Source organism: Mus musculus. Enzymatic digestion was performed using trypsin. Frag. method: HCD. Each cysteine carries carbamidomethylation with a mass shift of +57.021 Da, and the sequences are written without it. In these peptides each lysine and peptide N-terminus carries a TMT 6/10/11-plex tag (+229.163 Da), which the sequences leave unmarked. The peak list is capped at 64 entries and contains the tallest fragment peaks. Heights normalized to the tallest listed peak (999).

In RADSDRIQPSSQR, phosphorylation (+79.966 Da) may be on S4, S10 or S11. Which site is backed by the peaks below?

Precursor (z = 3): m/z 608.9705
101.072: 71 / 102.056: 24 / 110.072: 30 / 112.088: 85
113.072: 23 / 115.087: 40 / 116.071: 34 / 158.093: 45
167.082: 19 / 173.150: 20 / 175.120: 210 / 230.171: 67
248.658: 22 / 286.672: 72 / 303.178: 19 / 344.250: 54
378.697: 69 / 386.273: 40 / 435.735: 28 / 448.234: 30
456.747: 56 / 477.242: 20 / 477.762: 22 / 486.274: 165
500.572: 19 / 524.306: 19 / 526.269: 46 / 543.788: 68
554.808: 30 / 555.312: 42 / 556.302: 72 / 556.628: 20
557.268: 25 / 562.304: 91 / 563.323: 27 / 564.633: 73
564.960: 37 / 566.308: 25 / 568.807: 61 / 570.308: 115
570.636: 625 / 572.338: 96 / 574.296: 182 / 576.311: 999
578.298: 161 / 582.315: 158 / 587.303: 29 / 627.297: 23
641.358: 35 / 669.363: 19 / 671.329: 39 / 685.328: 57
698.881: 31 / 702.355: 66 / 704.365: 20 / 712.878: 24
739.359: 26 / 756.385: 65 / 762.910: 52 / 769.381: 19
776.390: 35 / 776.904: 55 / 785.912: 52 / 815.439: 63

The modification is assigned to S4: RADS[Phospho]DRIQPSSQR. Fits S4, not S10: y8^2 at 486.274, y9^2 at 543.788 and y5 at 574.296. What is seen for y8^2 at 486.274, y9^2 at 543.788 and y5 at 574.296 fits S4 and does not fit S11.

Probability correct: 99%
Assigned peaks:
| m/z | ion |
|---|---|
| 175.12 | y1 +R |
| 303.18 | y2 +Q |
| 477.24 | y4 +SS |
| 574.30 | y5 +P |
| 702.36 | y6 +Q |
| 815.44 | y7 +I |
| 486.27 | y8^2 +R |
| 543.79 | y9^2 +D |
| 386.27 | b1 +R |
| 572.34 | b3 +AD |
| 286.67 | b3^2 |
| 158.09 | y1-NH3 |
| 557.27 | y5-NH3 |
| 685.33 | y6-NH3 |
| 477.76 | y8-NH3^2 |
| 578.30 | y10-H3PO4^2 |
| 671.33 | y12-H3PO4^2 |
| 555.31 | b3-NH3 |
| 641.36 | b4-H3PO4 |
| 756.39 | b5-H3PO4 |
| 378.70 | b5-H3PO4^2 |
| 456.75 | b6-H3PO4^2 |
| 669.36 | b10-H3PO4^2 |
| 712.88 | b11-H3PO4^2 |
| 776.90 | b12-H3PO4^2 |
| 576.31 | precursor-H3PO4^3 |
| 101.07 | Imm-Q |
| 112.09 | Imm-R-NH3 |
| 230.17 | cleaved tag |